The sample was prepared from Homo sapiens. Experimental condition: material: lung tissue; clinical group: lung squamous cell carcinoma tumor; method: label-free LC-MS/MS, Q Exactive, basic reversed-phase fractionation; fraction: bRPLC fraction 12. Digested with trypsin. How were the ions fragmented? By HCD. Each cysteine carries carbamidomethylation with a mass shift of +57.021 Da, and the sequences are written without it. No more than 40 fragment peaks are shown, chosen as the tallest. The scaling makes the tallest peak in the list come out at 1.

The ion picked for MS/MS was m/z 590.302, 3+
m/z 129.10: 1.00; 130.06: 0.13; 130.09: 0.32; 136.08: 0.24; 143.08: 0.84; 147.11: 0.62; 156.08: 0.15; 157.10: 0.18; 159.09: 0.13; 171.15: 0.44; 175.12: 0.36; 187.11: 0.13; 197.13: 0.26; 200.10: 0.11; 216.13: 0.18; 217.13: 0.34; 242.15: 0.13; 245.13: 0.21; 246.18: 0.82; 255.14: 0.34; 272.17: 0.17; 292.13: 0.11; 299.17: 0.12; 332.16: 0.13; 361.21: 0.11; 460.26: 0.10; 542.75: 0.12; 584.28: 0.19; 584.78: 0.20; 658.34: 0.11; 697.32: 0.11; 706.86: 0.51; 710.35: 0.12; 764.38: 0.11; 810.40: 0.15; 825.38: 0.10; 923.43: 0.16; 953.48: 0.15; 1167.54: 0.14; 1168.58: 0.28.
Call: [Carbamyl]-VVDPFSKKDWYDVK
Confidence in the match: 0.99
Elemental formula: C83H121N19O24
Calculated mass: 1767.8832 Da
Intensity explained: 60%
From protein: Small ribosomal subunit protein eS1 (RPS3A, P61247)
Location: 21-34
Annotation: y1 = 147.11; y2 = 246.18; y3 = 361.21; y5 = 710.35; y6 = 825.38; y10 2+ = 658.34; y11 2+ = 706.86; y12 2+ = 764.38; b1 = 143.08; b2 = 242.15; y1-H2O = 129.10; y1-NH3 = 130.09; int SK = 216.13; int PF-CO = 217.13; int PF = 245.13; int PFS = 332.16; int PFSK = 460.26; imm Y = 136.08; imm W = 159.09